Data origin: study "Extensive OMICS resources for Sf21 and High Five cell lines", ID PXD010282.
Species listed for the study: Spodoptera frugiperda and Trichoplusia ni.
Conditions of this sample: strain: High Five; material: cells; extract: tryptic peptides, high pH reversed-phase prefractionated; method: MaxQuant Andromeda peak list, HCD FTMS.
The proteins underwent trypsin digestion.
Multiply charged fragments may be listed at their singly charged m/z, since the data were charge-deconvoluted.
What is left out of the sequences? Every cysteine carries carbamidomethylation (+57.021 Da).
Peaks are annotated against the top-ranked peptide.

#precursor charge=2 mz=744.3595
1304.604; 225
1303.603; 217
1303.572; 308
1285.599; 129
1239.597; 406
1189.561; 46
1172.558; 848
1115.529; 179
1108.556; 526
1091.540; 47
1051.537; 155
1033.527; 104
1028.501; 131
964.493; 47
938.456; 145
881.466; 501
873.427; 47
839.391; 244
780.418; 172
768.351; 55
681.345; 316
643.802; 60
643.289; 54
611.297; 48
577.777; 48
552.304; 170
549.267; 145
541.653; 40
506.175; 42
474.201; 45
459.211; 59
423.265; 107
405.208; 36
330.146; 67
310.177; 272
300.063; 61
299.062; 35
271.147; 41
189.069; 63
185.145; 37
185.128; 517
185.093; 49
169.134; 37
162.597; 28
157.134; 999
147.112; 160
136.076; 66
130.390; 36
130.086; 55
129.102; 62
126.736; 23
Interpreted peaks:
147.11,y1 +K
310.18,y2 +Y
423.27,y3 +I
552.30,y4 +E
681.35,y5 +E
780.42,y6 +V
881.47,y7 +T
1028.50,y8 +M[Oxidation]
1115.53,y9 +S
1172.56,y10 +G
1303.60,y11 +M
185.13,b2 +AI
129.10,y1-H2O
130.09,y1-NH3
1051.54,y9-CH4SO
549.27,y9-H2O++
1108.56,y10-CH4SO
577.78,y10-H2O++
1239.60,y11-CH4SO
1285.60,y11-H2O
643.29,y11-H2O++
157.13,a2
189.07,int(MG)
459.21,int(TVEE)
136.08,Imm-Y
1304.60,y11 M+1
Peptide: AIMGSM[Oxidation]TVEEIYK
Chance of being right: 99%
Precursor error: -0.2 ppm | Share of listed intensity explained: 79% | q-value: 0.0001